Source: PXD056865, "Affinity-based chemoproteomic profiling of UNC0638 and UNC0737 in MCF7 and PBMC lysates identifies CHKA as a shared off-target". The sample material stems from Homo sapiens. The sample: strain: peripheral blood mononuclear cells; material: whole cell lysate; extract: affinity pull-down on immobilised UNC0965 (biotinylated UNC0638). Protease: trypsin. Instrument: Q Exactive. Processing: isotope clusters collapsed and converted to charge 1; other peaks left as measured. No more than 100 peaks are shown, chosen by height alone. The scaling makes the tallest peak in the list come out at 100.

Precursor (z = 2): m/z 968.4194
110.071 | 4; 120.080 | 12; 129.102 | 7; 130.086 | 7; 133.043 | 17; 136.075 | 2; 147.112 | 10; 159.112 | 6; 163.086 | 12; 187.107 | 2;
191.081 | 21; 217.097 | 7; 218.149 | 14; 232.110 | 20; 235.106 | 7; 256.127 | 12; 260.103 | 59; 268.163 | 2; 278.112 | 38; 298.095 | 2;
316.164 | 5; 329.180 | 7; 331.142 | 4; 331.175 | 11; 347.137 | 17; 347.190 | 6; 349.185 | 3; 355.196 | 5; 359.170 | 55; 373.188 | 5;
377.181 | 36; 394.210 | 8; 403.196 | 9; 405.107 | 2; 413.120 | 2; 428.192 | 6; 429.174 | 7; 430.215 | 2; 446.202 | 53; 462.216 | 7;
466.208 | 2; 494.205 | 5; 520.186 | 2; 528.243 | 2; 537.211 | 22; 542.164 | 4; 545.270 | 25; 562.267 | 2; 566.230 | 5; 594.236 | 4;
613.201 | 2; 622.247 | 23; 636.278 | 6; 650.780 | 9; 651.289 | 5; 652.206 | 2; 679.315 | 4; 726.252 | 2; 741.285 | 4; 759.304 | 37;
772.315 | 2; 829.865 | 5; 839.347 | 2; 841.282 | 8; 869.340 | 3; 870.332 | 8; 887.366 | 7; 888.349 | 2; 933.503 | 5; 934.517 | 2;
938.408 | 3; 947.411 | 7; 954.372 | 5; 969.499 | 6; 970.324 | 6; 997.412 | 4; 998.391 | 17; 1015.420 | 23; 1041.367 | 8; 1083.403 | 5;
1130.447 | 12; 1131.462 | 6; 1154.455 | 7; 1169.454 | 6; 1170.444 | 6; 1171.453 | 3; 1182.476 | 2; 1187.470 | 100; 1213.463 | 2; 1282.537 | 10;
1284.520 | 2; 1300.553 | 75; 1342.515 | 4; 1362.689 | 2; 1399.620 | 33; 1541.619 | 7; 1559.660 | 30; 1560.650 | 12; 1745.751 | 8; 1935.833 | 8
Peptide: (+43.01)-FSVC(+57.02)VLGDQQHC(+57.02)DEAK
Confidence: strong
Elemental formula: C79H122N24O29S2 | Calculated monoisotopic mass: 1934.8251 Da | Bond coverage: 15 of 15 | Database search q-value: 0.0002 | Stretches of unproven order: none
Ions assigned: 110.071: immonium H | 120.080: immonium F | 129.102: y1-H2O | 130.086: y1-NH3 | 133.043: immonium C(cam) | 147.112: y1 | 159.112: SV-CO internal | 163.086: a1 | 187.107: SV internal | 191.081: b1 | 218.149: y2 | 260.103: b2-H2O | 278.112: b2 | 298.095: HC(+57.02) internal | 329.180: y3-H2O | 347.137: SVC(+57.02) internal | 347.190: y3 | 349.185: a3 | 359.170: b3-H2O | 373.188: C(+57.02)VL internal | 377.181: b3 | 405.107: C(+57.02)DE internal | 413.120: HC(+57.02)D internal | 429.174: GDQQ internal | 446.202: SVC(+57.02)V internal | 462.216: y4 | 537.211: b4 | 542.164: HC(+57.02)DE internal | 594.236: y10^2 | 622.247: y5 | 636.278: b5 | 650.780: y11^2 | 759.304: y6 | 829.865: y14^2 | 870.332: y7-NH3 | 887.366: y7 | 997.412: y8-H2O | 998.391: y8-NH3 | 1015.420: y8 | 1130.447: y9 | 1169.454: y10-H2O | 1170.444: y10-NH3 | 1171.453: y10-NH3 13C | 1187.470: y10 | 1282.537: y11-H2O | 1300.553: y11 | 1399.620: y12 | 1559.660: y13 | 1560.650: y13 13C | 1745.751: y15 | 1935.833: precursor